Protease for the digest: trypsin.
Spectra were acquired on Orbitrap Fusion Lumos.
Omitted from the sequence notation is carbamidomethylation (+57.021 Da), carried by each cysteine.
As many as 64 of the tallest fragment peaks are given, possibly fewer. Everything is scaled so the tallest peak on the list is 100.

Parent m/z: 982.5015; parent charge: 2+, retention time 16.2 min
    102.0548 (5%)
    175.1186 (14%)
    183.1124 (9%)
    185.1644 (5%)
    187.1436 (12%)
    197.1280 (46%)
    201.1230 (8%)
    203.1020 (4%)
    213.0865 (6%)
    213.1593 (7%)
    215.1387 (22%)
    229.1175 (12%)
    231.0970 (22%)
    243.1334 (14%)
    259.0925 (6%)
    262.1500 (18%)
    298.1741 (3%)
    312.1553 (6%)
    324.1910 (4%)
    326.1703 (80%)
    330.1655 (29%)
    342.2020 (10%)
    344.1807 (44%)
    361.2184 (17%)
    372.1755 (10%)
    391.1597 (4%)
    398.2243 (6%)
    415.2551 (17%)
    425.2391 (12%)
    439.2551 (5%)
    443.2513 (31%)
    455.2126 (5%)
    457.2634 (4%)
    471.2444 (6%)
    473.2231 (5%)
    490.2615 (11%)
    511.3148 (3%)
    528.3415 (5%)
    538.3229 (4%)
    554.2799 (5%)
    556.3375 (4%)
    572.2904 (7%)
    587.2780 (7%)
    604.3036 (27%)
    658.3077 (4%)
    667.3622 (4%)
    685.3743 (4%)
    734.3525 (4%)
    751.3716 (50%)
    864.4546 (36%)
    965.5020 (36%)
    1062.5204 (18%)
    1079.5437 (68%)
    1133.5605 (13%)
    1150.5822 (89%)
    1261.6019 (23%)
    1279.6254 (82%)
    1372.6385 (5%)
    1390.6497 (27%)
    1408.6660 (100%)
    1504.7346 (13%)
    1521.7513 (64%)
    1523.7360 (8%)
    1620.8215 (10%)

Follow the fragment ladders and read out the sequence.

The neutral mass of the precursor (m/z 982.5015, 2+) is 1962.988 Da.

Reading the y ions from the C-terminus, with water plus a proton (19.018) as the start:
y1 175.1186: +156.1008 = R
y2 262.1500: +87.0314 = S
y3 361.2184: +99.0684 = V
y4 490.2615: +129.0431 = E
y5 604.3036: +114.0421 = N
y6 751.3716: +147.0680 = F
y7 864.4546: +113.0830 = L/I
y8 965.5020: +101.0474 = T
y9 1079.5437: +114.0417 = N
y10 1150.5822: +71.0385 = A
y11 1279.6254: +129.0432 = E
y12 1408.6660: +129.0406 = E
y13 1521.7513: +113.0853 = L/I
y14 1620.8215: +99.0702 = V
MH+ minus the last y ion: 343.17 = an unread stretch

b ladder, read from the N-terminal end, beginning with a proton (1.007):
b2 215.1387: +214.1314 = maybe L/I + T; order not shown
b3 344.1807: +129.0420 = E
b4 443.2513: +99.0706 = V
b5 556.3375: +113.0862 = L/I
b6 685.3743: +129.0368 = E

Reading, N- to C-terminus: [214.1314 Da]EVLEEANTLFNEVSR (unresolved stretches are given as masses). Mass does not tell L from I, so L stands for either.

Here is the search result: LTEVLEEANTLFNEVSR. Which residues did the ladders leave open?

214.1314 Da is LT, whose residues add up to 214.132.
Total: 1962.990 Da calculated, 1962.988 Da from the precursor.

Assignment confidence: 99%
Ions assigned:
y1 175.1186
y2 262.1500
y3 361.2184
y4 490.2615
y5 604.3036
y6 751.3716
y7 864.4546
y8 965.5020
y9 1079.5437
y10 1150.5822
y11 1279.6254
y12 1408.6660
y13 1521.7513
y14 1620.8215
b2 215.1387
b3 344.1807
b4 443.2513
b5 556.3375
b6 685.3743
y5-NH3 587.2780
y6-NH3 734.3525
y9-NH3 1062.5204
y10-NH3 1133.5605
y12-H2O 1390.6497
y13-NH3 1504.7346
b2-H2O 197.1280
b3-H2O 326.1703
b4-H2O 425.2391
b5-H2O 538.3229
b6-H2O 667.3622
a2 187.1436
a4 415.2551
a5 528.3415
VL-CO internal 185.1644
EV-CO internal 201.1230
TE-CO internal 203.1020
TE-H2O internal 213.0865
VL internal 213.1593
EV internal 229.1175
TE internal 231.0970
LE internal 243.1334
EE internal 259.0925
TEV-H2O internal 312.1553
EVL-H2O internal 324.1910
TEV internal 330.1655
EVL internal 342.2020
LEE internal 372.1755
FNE internal 391.1597
EVLE internal 471.2444
immonium E 102.0548